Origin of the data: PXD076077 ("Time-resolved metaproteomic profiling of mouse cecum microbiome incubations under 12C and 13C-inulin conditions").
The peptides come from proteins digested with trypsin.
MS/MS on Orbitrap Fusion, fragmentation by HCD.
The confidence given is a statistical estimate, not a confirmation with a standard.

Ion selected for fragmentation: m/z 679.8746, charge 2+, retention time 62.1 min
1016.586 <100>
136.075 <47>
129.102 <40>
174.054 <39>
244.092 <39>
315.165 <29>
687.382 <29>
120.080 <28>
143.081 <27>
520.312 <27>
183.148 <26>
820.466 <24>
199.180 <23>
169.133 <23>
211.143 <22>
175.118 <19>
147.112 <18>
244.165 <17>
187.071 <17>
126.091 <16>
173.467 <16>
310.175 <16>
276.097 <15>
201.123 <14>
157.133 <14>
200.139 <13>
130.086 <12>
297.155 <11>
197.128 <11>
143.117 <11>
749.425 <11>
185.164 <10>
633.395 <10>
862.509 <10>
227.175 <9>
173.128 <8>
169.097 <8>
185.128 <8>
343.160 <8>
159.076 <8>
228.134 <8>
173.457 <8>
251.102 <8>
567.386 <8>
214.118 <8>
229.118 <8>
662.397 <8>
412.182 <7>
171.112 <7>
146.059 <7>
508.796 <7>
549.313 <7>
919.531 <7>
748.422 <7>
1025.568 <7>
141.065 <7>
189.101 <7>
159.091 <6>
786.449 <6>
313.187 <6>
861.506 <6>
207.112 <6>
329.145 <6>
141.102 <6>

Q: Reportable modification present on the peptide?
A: No, none to report.

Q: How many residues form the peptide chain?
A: Residue count: 14.

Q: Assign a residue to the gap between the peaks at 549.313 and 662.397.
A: The interval measures 113.084 and matches leucine or isoleucine (L/I), residue mass 113.084.

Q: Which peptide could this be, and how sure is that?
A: GEGVPVSAIIFGGR - very strong

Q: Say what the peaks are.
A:
  120.080 immonium F
  159.076 a2
  175.118 y1
  187.071 b2
  244.092 b3
  315.165 a4
  343.160 b4
  508.796 y10++
  549.313 y5
  662.397 y6
  820.466 y8
  919.531 y9
  1016.586 y10

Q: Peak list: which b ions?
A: b2, b3 and b4.

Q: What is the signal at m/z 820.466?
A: The peak at m/z 820.466 comes from y8, that is, the last 8 residues (SAIIFGGR), charge 1+.